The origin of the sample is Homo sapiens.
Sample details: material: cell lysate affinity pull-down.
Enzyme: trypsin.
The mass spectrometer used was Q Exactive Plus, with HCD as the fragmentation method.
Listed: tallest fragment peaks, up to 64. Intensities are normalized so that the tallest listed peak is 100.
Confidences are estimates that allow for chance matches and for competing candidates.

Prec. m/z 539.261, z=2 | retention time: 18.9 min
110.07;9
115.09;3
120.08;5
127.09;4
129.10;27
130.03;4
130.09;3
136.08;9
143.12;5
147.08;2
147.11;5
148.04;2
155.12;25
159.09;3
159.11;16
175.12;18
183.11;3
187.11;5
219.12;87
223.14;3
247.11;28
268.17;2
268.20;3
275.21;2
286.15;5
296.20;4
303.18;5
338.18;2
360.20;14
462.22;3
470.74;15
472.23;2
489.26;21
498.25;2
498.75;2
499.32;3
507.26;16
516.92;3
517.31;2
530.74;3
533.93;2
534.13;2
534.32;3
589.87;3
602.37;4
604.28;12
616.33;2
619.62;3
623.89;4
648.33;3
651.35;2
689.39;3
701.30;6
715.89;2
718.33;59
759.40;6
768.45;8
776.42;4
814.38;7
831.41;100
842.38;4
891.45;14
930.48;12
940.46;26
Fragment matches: 175.12 y1, 303.18 y2, 489.26 y3, 604.28 y4, 718.33 y5, 831.41 y6, 930.48 y7, 247.11 b2, 360.20 b3, 286.15 y2-NH3, 472.23 y3-NH3, 701.30 y5-NH3, 814.38 y6-NH3, 183.11 b2-CH4SO, 296.20 b3-CH4SO, 219.12 a2, 507.26 precursor-CH4SO²⁺, 530.74 precursor-NH3²⁺, 159.09 imm. W
Potential peptides:
#1 M(ox)VLNDWQR: very high, 99%
Modifications: oxidation on M1; Calculated mass: 1076.5073 Da; Bond coverage: 7 of 7; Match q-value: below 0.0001